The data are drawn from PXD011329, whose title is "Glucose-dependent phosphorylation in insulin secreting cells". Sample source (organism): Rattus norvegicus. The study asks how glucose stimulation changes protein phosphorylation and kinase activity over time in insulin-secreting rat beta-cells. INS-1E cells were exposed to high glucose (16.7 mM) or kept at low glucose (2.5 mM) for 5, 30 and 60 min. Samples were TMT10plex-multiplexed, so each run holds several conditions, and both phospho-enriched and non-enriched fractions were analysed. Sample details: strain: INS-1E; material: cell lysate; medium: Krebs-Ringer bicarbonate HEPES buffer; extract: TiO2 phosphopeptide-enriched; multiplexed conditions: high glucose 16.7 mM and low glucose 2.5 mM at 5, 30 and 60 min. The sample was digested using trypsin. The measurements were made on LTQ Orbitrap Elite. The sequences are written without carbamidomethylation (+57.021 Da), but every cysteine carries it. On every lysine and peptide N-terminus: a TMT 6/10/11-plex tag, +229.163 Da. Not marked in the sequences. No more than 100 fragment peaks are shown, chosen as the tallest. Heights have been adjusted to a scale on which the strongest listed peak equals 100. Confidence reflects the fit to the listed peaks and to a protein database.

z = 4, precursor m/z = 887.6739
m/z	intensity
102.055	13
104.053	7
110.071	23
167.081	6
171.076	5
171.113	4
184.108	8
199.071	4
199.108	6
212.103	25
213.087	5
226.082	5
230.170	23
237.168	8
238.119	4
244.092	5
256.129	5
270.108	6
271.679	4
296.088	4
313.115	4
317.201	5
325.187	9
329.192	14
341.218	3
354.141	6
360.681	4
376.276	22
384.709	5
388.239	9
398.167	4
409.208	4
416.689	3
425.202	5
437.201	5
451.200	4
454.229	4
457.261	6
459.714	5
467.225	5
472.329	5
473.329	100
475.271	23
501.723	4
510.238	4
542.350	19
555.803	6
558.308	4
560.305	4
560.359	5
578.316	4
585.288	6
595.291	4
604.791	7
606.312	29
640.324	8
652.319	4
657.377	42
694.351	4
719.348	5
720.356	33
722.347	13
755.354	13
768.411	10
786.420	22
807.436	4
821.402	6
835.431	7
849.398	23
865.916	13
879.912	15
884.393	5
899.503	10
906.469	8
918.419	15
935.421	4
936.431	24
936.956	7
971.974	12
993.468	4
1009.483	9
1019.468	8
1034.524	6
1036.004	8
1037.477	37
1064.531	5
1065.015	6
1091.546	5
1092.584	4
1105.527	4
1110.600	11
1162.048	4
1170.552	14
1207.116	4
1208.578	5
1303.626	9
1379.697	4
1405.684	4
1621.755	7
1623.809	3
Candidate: SASMNESTPTGITDHIAQGPDPNLEDS[Phospho]PK [99%]
Chemical formula: C140[13C]8H238N37[15N]2O57PS
Intensity explained: 78%
Source protein: OCIA domain-containing protein 1 (Ociad1, Q5XIG4)
Location: 167-195
Organism: Rattus norvegicus
Observed mass: 3546.666 Da
Specificity: one end was not made by the enzyme
Order taken from the database: P9-I12, T13-D14, I16-A17, G19-D21, P22-L24
Identified fragments:
y1	376.276
y2	473.329
y2++	237.168
y3	640.324
y4	755.354
y5	884.393
y8	1208.578
y8++	604.791
b1	317.201
b2	388.239
b3	475.271
b4	606.312
b5	720.356
b6	849.398
b7	936.431
b8	1037.477
b12	1405.684
b14	1621.755
b15++	879.912
b17++	971.974
b18++	1036.004
b21++	1170.552
y3-H3PO4	542.350
y3-H3PO4++	271.679
y4-H3PO4	657.377
y4-H3PO4++	329.192
y5-H3PO4	786.420
y6-H3PO4	899.503
y8-H3PO4	1110.600
y8-H3PO4++	555.803
y11-H3PO4	1379.697
y21-H3PO4++	1207.116
b3-H2O	457.261
b7-H2O	918.419
b8-H2O	1019.468
b21-NH3++	1162.048
a4	578.316
a6	821.402
a8	1009.483
internal GI	171.113
internal PN-CO	184.108
internal TP	199.108
internal PN	212.103
internal PD	213.087
internal NE-H2O	226.082
internal PTG-H2O	238.119
internal NE	244.092
internal PTG	256.129
internal GPD	270.108
internal PNL	325.187
internal TDH	354.141
internal QGPD	398.167
internal PNLE	454.229
internal ITDH	467.225
internal PTGITD	585.288
immonium E	102.055
immonium M	104.053
immonium H	110.071
intact tag	230.170